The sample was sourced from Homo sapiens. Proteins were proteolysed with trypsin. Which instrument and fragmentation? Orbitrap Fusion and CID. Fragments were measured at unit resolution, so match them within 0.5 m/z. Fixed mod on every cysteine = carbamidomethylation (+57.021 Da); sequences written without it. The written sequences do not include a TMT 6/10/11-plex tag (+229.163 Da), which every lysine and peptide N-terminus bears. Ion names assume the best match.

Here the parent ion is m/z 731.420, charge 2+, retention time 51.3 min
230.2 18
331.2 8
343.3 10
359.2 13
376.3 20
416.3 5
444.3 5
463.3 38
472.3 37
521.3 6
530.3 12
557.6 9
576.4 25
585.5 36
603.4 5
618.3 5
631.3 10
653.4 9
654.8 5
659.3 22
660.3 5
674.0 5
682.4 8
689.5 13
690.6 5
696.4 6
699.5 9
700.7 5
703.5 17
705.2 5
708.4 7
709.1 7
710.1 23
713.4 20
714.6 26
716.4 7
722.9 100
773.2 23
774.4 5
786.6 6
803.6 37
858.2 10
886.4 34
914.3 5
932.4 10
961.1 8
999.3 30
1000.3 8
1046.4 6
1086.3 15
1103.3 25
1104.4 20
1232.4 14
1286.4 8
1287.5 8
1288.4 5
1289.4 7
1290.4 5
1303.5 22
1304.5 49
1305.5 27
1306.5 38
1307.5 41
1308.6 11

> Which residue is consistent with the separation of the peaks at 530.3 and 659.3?
The observed gap, 129.0, agrees with the residue mass of glutamate (E), 129.0.

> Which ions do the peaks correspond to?
y1 376.3
y2 463.3
y3 576.4
y4 689.5
y5 803.6
y6 932.4
b1 359.2
b2 416.3
b3 530.3
b4 659.3
b5 773.2
b6 886.4
b7 999.3
y5-NH3 786.6
a1 331.2
a4 631.3
b4 isotope 660.3
y4 isotope 690.6
b5 isotope 774.4
b7 isotope 1000.3

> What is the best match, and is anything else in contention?
EGNENLLSK [0.99]

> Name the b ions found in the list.
b1, b2, b3, b4, b5, b6 and b7.